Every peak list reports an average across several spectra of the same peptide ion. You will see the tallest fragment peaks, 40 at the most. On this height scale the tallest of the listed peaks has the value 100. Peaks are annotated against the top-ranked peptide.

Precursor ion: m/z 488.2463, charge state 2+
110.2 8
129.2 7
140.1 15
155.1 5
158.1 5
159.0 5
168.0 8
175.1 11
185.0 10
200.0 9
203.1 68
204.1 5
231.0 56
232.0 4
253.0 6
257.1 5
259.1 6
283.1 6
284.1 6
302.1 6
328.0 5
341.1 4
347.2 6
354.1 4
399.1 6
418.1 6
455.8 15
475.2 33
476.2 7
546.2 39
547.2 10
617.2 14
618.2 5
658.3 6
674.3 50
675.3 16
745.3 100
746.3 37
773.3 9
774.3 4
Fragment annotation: 175.1: y1 +R; 347.2: y3 +AT; 418.1: y4 +A; 475.2: y5 +G; 546.2: y6 +A; 617.2: y7 +A; 674.3: y8 +G; 745.3: y9 +A; 231.0: b2 +TE; 302.1: b3 +A; 259.1: y2-NH3; 284.1: b3-H2O; 341.1: b4-H2O; 203.1: a2; 773.3: a10; 476.2: y5 13C; 547.2: y6 13C; 618.2: y7 13C; 675.3: y8 13C; 746.3: y9 13C
Putative IDs:
1. TEAGAAGAATR - very high
Chemical formula: C38H66N14O16; Monoisotopic mass: 974.4781 Da; Cleavages seen: 8 of 10

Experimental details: Origin (species): Zea mays. Note that fragmentation was by HCD. Expect fragment mass errors of up to 0.5 m/z.